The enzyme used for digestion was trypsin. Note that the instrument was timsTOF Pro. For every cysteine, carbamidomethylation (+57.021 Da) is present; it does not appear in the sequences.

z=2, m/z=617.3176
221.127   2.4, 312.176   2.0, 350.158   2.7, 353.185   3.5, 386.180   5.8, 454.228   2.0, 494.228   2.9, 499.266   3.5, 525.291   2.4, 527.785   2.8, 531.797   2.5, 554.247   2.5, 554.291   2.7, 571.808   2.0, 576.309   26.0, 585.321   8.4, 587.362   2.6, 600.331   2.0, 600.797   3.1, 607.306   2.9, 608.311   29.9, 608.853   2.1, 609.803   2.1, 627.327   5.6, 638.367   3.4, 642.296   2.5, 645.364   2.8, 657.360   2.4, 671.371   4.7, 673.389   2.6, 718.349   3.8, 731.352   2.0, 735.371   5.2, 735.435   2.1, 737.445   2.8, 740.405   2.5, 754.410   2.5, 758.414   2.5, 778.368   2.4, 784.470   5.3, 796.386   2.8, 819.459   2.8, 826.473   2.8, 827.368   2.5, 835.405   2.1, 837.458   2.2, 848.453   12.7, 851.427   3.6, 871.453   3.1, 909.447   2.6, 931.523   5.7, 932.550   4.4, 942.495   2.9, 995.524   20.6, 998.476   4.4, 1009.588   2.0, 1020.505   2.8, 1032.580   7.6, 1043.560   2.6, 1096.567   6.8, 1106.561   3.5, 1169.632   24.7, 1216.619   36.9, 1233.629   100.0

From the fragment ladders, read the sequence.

Precursor (2+) at m/z 617.3176: neutral mass 1232.621 Da.

y series, C-terminal residue first, counted from water plus a proton (19.018):
y 494.228: +475.210 = a gap that this step does not resolve
y 607.306: +113.078 = L/I
y 735.371: +128.065 = Q
y 848.453: +113.082 = L/I
y 995.524: +147.071 = F
y 1096.567: +101.043 = T
Whole peptide (MH+) minus the last y ion: 137.06 = H

b ladder, read from the N-terminal end, beginning with a proton (1.007):
b 386.180: +385.173 = a gap that this step does not resolve
b 499.266: +113.086 = L/I
b 627.327: +128.061 = Q
b 740.405: +113.078 = L/I
How far from the last b ion to MH+ minus water? 475.21 = a gap that this step does not resolve

Partial sequence: HTFLQL[475.210]. Read L as L or I.

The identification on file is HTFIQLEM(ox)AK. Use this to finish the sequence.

Gap 475.210 -> EM(ox)AK (475.210)
The whole peptide comes to 1232.622 Da, against 1232.621 measured.

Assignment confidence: 99%
Peak annotations: 386.18 [b3+]; 494.23 [y4+]; 499.27 [b4+]; 585.32 [p-CH4SO++]; 607.31 [y5+]; 608.31 [p-H2O++]; 627.33 [b5+]; 671.37 [y6-CH4SO+]; 718.35 [y6-NH3+]; 735.37 [y6+]; 740.41 [b6+]; 848.45 [y7+]; 851.43 [b7-H2O+]; 931.52 [y8-CH4SO+]; 995.52 [y8+]; 998.48 [b8-H2O+]; 1096.57 [y9+]; 1233.63 [p+]